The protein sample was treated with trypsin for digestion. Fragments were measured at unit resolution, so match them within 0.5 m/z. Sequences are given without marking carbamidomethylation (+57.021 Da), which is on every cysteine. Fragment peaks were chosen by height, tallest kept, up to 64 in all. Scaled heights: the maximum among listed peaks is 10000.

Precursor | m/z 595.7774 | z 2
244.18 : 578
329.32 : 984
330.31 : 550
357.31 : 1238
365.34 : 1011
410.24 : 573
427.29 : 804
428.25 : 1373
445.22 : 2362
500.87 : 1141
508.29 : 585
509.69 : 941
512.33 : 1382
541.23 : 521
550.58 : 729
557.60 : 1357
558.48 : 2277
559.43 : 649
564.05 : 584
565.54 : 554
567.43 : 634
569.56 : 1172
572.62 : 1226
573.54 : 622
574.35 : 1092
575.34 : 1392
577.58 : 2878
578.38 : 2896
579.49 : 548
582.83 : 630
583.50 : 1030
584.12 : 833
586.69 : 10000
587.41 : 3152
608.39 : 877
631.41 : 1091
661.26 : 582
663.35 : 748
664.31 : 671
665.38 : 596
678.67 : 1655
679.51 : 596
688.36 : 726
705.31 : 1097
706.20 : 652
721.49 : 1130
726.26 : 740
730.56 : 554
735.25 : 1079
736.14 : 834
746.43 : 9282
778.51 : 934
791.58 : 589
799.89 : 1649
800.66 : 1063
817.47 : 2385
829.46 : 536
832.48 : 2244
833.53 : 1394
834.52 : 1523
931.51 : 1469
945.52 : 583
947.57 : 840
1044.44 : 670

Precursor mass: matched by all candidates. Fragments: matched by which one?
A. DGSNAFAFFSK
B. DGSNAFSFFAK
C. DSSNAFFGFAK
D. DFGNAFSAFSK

Select B (DGSNAFSFFAK). b and y ions matched to peaks: 7 for A, 9 for B, 3 for C and 1 for D.

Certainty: confident
Peak labels: p-H2O++ (586.69), y6 (746.43), y7 (817.47), b5 (445.22), y8 (931.51), b6-NH3 (575.34), y4 (512.33), b5-NH3 (428.25), b6-H2O (574.35), y3 (365.34), y9++ (509.69), b5-H2O (427.29), b10 (1044.44), a9 (945.52), b7-H2O (661.26)